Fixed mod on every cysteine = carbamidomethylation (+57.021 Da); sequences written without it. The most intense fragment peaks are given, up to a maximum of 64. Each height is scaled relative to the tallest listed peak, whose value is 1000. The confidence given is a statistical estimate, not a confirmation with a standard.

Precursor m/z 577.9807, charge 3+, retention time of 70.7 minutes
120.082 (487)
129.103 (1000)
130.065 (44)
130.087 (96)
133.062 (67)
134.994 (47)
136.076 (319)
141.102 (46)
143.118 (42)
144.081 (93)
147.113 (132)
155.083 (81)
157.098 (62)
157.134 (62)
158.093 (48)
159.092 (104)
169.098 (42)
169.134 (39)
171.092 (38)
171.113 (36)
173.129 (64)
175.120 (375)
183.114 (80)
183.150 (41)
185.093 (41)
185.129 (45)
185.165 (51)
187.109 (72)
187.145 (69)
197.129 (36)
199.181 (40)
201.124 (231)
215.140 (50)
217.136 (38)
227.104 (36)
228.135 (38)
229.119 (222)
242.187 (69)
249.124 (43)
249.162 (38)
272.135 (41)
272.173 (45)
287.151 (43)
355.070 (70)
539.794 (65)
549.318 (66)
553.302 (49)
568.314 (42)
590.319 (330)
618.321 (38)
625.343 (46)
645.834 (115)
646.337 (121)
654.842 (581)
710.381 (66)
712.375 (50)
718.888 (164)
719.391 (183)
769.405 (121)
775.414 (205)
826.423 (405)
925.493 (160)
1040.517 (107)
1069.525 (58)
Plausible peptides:
1. [-17.0265]-QALKETFRPEFLNR - 0.99
Intensity explained: 38%
Backbone bonds with an ion: 7 of 13
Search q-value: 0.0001
Protein: Chaperone protein ClpB (clpB, Q1PWY3)
Taxon: Kuenenia stuttgartiensis
Assignments: 120.08 [Imm-F] | 155.08 [a2] | 158.09 [y1-NH3] | 175.12 [y1] | 272.14 [y2-NH3] | 539.79 [y8 2+] | 549.32 [y4] | 553.30 [b5] | 590.32 [y9 2+] | 645.83 [y10-H2O 2+] | 646.34 [y10-H2O 2+ isotope] | 654.84 [y10 2+] | 710.38 [y11-NH3 2+] | 718.89 [y11 2+] | 719.39 [y11 2+ isotope] | 775.41 [y6]

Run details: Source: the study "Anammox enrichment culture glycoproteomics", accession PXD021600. The study covers Candidatus Kuenenia stuttgartensis and Candidatus Brocadia sapporoensis. The study characterises the surface-layer protein glycosylation of anammox bacteria, mainly Ca. Kuenenia stuttgartiensis, using a new untargeted glycoproteomics approach that bins glycan masses from high-resolution shotgun proteomics data. Enrichment culture biomass and a gel-isolated putative surface-layer protein of Ca. Brocadia sapporoensis were analysed. Sample details: material: enrichment culture biomass. Digestion enzyme: trypsin. The peptide ions were fragmented by HCD; the mass spectrometer was Q Exactive.